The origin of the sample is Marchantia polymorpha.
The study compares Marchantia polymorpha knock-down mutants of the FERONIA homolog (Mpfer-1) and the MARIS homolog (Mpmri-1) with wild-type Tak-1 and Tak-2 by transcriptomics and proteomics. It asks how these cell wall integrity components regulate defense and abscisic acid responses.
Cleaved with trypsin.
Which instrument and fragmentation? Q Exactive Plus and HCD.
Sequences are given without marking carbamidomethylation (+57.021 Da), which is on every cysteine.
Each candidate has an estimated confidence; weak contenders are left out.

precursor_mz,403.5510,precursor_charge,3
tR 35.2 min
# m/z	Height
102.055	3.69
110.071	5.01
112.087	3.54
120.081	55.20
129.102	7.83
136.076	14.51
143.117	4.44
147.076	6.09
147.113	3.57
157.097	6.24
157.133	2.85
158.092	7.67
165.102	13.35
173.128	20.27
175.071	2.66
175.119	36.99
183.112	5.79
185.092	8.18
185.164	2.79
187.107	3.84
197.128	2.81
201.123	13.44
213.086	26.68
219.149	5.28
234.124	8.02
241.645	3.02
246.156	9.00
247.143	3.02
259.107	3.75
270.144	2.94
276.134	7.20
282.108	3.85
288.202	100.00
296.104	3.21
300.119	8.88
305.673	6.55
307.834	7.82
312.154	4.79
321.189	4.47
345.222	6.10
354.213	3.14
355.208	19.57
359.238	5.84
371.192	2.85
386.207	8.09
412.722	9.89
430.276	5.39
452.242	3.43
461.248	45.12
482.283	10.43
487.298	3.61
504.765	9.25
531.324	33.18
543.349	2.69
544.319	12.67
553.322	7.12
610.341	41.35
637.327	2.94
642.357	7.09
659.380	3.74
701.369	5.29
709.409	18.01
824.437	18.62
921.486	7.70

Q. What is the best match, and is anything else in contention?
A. ISSPDVGAHVAR
Match confidence: confident
Not ruled out: n/a

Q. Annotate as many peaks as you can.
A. 461.248 (y9(2+)), 610.341 (y6), 175.119 (y1), 213.086 (internal-PD), 173.128 (a2), 355.208 (y7(2+)), 824.437 (y8), 709.409 (y7), 201.123 (b2), 482.283 (y4), 412.722 (y8(2+)), 504.765 (y10(2+)), 246.156 (y2), 300.119 (internal-SPD), 185.092 (internal-SP), 129.102 (internal-VG-28), 307.834 (y9(3+)), 921.486 (y9), 158.092 (y1-17), 553.322 (y5), 305.673 (y6(2+)), 157.097 (internal-VG), 345.222 (y3), 147.076 (internal-SS-28), 183.112 (b2-18), 110.071 (imm. H), 312.154 (internal-PDV), 282.108 (internal-SPD-18), 112.087 (imm. R-17), 452.242 (y9-18(2+)), 241.645 (y4(2+)), 270.144 (b3-18), 175.071 (internal-SS)